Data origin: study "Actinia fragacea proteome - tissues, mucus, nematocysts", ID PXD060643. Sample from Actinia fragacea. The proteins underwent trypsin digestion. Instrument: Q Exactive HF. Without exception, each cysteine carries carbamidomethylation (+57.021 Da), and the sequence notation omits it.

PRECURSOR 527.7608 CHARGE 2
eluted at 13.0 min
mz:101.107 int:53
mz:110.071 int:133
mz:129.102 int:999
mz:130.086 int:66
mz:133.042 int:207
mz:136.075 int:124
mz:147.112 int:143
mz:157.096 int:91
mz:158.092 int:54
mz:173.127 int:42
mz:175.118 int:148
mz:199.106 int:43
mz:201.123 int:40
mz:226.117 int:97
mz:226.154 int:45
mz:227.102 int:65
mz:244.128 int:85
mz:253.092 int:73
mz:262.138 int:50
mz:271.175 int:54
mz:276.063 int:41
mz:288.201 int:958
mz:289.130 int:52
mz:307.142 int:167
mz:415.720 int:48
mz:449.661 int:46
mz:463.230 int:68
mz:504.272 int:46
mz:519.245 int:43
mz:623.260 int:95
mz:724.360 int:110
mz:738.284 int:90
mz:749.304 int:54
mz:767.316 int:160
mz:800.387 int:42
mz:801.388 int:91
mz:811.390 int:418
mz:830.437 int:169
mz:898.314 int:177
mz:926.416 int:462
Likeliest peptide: KDSGYTDIR, 0.99
Modifications: none; Intensity explained: 49%; Cleavages seen: 6 of 8; Protein: Aspartate aminotransferase (LOC116291719, A0A6P8HQA5); Precursor neutral mass: 1053.507 Da
Ion assignments: 288.201 y2, 926.416 y8, 811.390 y7, 767.316 b7, 175.118 y1, 136.075 imm Y, 724.360 y6, 226.117 b2-H2O, 244.128 b2, 227.102 b2-NH3, 158.092 y1-NH3, 749.304 b7-H2O, 271.175 y2-NH3, 101.107 a1, 504.272 y4, 519.245 precursor-NH3(2+)